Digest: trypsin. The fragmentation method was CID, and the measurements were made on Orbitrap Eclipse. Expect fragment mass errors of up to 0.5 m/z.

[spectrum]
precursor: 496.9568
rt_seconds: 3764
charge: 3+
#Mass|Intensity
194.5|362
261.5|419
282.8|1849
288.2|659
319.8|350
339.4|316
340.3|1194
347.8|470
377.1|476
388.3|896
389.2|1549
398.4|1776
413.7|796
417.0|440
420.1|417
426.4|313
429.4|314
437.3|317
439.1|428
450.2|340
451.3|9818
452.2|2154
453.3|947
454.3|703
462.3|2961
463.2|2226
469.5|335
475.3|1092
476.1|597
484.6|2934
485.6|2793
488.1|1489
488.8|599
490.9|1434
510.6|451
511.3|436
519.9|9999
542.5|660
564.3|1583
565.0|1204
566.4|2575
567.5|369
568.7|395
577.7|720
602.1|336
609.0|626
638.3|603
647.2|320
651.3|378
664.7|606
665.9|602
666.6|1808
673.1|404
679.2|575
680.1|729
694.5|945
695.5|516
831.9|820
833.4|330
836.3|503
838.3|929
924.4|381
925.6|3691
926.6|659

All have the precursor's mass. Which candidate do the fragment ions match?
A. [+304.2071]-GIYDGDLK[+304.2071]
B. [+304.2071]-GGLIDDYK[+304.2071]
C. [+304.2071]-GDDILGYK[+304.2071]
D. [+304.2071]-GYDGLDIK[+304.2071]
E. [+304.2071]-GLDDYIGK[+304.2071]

The peptide is [+304.2071]-GIYDGDLK[+304.2071] (A). Matches (b and y ions) = 9 for A, 2 for B, 2 for C, 6 for D and 4 for E.

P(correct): 0.95
Peak annotations: y2++ at 282.8; y3++ at 340.3; y5++ at 426.4; y1 at 451.3; y1 isotope at 452.2; b2 at 475.3; prec-H2O+++ at 490.9; b7++ at 519.9; y2 or y7++ at 564.3; b3 at 638.3; b6 at 925.6; b6 isotope at 926.6